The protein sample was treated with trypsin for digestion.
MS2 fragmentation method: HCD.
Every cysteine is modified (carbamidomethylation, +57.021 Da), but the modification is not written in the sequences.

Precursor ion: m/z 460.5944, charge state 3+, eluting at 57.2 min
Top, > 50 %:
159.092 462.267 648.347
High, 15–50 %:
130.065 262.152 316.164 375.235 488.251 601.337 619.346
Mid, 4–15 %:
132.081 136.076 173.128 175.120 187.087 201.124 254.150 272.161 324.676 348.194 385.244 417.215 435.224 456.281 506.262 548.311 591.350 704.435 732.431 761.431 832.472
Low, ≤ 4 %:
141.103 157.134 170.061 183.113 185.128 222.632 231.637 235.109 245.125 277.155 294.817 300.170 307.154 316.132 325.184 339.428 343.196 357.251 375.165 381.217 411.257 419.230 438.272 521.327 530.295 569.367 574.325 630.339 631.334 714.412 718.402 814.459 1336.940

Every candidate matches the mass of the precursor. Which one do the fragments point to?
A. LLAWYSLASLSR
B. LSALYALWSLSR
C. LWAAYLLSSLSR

Final answer: B, LSALYALWSLSR. A count of matched b and y ions gives 5 for A, 16 for B and 7 for C.

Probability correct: 99%
Peak annotations:
136.076,Imm-Y
157.134,int AL-CO
159.092,Imm-W
173.128,a2
175.120,y1
183.113,b2-H2O
185.128,int AL
201.124,b2
222.632,y4-H2O^2
231.637,y4^2
235.109,int YA
245.125,y2-NH3
254.150,b3-H2O
262.152,y2
272.161,b3
277.155,int LY
300.170,int LW
316.164,y5-NH3^2
324.676,y5^2
348.194,int ALY
357.251,a4
375.235,y3
381.217,y6^2
385.244,b4
419.230,int ALYA
435.224,int SALY
462.267,y4
530.295,b5-H2O
548.311,b5
591.350,a6
601.337,b6-H2O
619.346,b6
630.339,y5-H2O
648.347,y5
704.435,a7
714.412,b7-H2O
732.431,b7
761.431,y6
814.459,y7-H2O
832.472,y7